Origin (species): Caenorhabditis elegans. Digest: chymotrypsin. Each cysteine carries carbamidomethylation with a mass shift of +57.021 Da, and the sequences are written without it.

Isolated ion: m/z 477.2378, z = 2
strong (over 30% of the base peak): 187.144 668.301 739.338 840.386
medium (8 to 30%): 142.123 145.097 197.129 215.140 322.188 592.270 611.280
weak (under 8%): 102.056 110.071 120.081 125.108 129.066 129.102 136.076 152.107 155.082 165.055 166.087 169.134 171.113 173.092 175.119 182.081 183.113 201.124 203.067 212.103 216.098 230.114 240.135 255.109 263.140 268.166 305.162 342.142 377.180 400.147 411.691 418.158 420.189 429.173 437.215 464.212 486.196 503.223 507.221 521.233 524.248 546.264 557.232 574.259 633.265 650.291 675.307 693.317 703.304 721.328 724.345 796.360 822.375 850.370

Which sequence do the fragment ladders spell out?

The precursor is at m/z 477.2378, its charge is 2+, and its neutral mass is 952.461 Da.

With water plus a proton (19.018) as the starting point, the y ladder from the C-terminus reads:
y1 166.087: +147.069 = F
y2 322.188: +156.101 = R
y3 437.215: +115.027 = D
y4 524.248: +87.033 = S
y5 611.280: +87.032 = S
y6 668.301: +57.021 = G
y7 739.338: +71.037 = A
y8 840.386: +101.048 = T
How far from the last y ion to MH+? 113.08 = L/I

Peptide match ITAGSSDRF; calc. mass 952.461 Da. Telling L from I takes more than these masses.

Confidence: 99%
Peak annotations:
- immonium F, 120.081
- internal AG, 129.066
- internal TA-CO, 145.097
- internal TA-H2O, 155.082
- y1, 166.087
- internal TA, 173.092
- a2, 187.144
- b2-H2O, 197.129
- internal SD, 203.067
- internal TAG-H2O, 212.103
- b2, 215.140
- internal AGS, 216.098
- internal TAG, 230.114
- b3-H2O, 268.166
- y2-NH3, 305.162
- y2, 322.188
- y8-H2O^2+, 411.691
- y3-NH3, 420.189
- y3, 437.215
- y4-NH3, 507.221
- y4, 524.248
- y5, 611.280
- y6-H2O, 650.291
- y6, 668.301
- y7-H2O, 721.328
- y7, 739.338
- y8-H2O, 822.375
- y8, 840.386